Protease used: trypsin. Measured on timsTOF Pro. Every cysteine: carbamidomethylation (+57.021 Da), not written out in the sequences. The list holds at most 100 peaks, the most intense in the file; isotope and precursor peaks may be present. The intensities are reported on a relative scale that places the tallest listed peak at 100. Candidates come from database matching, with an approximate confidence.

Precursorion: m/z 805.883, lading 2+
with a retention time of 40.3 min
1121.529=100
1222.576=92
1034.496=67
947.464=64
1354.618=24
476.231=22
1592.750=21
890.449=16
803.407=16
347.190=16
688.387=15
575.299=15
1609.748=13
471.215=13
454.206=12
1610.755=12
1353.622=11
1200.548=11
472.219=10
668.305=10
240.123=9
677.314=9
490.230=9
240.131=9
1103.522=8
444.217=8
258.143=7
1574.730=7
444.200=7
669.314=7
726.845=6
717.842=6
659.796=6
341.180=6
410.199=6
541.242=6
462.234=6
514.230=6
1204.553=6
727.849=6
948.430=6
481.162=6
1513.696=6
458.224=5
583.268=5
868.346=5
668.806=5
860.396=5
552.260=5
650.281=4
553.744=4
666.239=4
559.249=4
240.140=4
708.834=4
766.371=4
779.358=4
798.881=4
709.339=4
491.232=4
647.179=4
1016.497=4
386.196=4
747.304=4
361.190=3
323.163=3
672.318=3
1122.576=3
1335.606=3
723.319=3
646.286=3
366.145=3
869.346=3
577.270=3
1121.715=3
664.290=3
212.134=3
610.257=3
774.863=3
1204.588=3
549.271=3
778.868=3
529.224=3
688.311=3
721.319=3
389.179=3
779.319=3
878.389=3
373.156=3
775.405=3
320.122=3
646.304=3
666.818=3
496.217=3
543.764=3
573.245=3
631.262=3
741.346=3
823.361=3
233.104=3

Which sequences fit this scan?
ASVMTSSGSDLVEAEK 99%

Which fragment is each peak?
347.190 = y3 | 476.231 = y4 | 575.299 = y5 | 688.387 = y6 | 803.407 = y7 | 890.449 = y8 | 947.464 = y9 | 1034.496 = y10 | 1121.529 = y11 | 1222.576 = y12 | 1353.622 = y13 | 677.314 = y13(2+) | 726.845 = y14(2+) | 258.143 = b3 | 389.179 = b4 | 490.230 = b5 | 577.270 = b6 | 664.290 = b7 | 721.319 = b8 | 1335.606 = b14 | 458.224 = y4-18 | 1016.497 = y10-18 | 1103.522 = y11-18 | 552.260 = y11-18(2+) | 1204.553 = y12-18 | 668.305 = y13-18(2+) | 717.842 = y14-18(2+) | 240.131 = b3-18 | 559.249 = b6-18 | 646.286 = b7-18 | 361.190 = a4 | 462.234 = a5 | 549.271 = a6 | 1610.755 = prec | 491.232 = b5 iso1 | 668.806 = y13-18(2+) iso1 | 669.314 = y13-18(2+) iso2

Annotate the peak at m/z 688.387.
mz=688.387; ion=y6; description=the last 6 residues (LVEAEK), charge 1+